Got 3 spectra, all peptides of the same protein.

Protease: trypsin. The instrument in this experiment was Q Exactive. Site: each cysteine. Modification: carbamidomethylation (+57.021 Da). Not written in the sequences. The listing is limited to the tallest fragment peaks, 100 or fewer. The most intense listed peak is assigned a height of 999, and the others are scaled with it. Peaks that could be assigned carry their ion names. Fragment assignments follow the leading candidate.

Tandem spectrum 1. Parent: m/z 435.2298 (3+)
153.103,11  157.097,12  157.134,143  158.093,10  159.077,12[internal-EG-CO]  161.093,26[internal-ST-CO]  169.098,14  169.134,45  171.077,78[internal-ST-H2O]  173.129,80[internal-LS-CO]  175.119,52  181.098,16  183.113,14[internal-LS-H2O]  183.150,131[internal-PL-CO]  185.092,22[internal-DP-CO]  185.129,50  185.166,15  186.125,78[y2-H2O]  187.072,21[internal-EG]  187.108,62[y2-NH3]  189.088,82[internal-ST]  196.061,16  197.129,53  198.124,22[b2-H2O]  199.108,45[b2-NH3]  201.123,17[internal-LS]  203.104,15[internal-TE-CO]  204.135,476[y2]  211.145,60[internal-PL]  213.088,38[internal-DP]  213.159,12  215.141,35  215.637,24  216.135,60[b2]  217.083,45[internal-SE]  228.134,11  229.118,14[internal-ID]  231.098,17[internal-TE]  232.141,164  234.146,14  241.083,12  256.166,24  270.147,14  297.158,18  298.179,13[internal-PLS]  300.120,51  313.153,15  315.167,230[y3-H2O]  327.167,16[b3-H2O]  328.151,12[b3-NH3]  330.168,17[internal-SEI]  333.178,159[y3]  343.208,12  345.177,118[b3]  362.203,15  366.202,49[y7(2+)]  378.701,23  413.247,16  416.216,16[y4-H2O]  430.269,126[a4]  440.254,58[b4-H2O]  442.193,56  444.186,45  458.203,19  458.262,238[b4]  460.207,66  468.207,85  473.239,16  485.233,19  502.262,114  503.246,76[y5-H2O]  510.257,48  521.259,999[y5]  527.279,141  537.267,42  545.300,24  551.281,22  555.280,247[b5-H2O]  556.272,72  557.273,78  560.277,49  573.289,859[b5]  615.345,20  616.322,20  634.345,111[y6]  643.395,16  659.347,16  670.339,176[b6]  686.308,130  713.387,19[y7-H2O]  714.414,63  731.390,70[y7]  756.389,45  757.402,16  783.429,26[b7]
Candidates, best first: {"KSEIDPLSTEGK": "near certain, 99%"}

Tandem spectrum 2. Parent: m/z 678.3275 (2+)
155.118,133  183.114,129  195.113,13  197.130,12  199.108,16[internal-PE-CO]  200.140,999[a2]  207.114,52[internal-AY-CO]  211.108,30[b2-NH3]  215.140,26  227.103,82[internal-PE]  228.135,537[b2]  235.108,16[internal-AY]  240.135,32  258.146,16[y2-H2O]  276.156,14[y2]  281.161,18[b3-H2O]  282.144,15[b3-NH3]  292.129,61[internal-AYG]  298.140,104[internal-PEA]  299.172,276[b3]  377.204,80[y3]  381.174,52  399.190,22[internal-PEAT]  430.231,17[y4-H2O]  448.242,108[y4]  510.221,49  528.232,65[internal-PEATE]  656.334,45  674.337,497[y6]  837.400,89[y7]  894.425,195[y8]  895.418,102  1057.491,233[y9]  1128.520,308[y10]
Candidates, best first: {"NIAYGYPEATEK": "near certain, 99%"}

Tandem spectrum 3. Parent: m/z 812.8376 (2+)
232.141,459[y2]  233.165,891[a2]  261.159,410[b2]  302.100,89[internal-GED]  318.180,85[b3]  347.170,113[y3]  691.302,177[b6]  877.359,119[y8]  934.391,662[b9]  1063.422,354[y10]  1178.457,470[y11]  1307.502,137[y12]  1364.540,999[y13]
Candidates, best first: {"FLGEDEGGENTEDGR": "near certain, 99%"}

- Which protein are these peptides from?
  ABC transporter (THAPSDRAFT_22016, B8BWG8, Thalassiosira pseudonana).

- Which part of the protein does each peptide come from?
  NIAYGYPEATEK (915-926), FLGEDEGGENTEDGR (1305-1319), KSEIDPLSTEGK (1446-1457).

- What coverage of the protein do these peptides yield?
  39 out of 1460 residues (3%).